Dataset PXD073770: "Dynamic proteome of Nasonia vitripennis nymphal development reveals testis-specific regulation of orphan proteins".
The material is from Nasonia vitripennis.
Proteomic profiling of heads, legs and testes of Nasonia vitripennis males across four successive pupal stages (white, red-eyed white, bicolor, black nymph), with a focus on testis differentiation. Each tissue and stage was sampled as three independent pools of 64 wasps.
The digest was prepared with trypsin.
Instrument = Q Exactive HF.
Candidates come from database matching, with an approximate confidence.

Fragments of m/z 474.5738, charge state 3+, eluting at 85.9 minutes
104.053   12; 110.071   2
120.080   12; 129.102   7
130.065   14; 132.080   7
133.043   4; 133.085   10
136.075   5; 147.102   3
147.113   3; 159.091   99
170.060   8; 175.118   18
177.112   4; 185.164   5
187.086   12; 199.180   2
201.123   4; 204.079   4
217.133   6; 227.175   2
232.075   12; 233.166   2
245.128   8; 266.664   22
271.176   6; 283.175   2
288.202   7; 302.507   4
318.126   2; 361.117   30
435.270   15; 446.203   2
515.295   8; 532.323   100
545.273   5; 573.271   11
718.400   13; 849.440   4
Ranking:
  C(+57.02)AELVMWPFIR, 0.99
Modified residues: carbamidomethylation on C1 | Elemental formula: C66H100N16O15S2 | Error: +0.0 ppm | Intensity explained: 80% | Bonds covered: 8 of 10 | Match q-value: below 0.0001 | Protein: Uncharacterized protein (A0A7M7Q3P4) | Location: 884-894 | Species: Nasonia vitripennis | Measured neutral mass: 1420.700 Da | Stretches of unproven order: C1-A2, L4-V5
Assignments:
* 104.053 = immonium M
* 120.080 = immonium F
* 133.043 = a1
* 159.091 = immonium W
* 175.118 = y1
* 204.079 = a2
* 217.133 = PF-CO internal
* 232.075 = b2
* 245.128 = PF internal
* 266.664 = y4++
* 271.176 = y2-NH3
* 288.202 = y2
* 318.126 = MW internal
* 361.117 = b3
* 435.270 = y3
* 515.295 = y4-NH3
* 532.323 = y4
* 545.273 = a5
* 573.271 = b5
* 718.400 = y5
* 849.440 = y6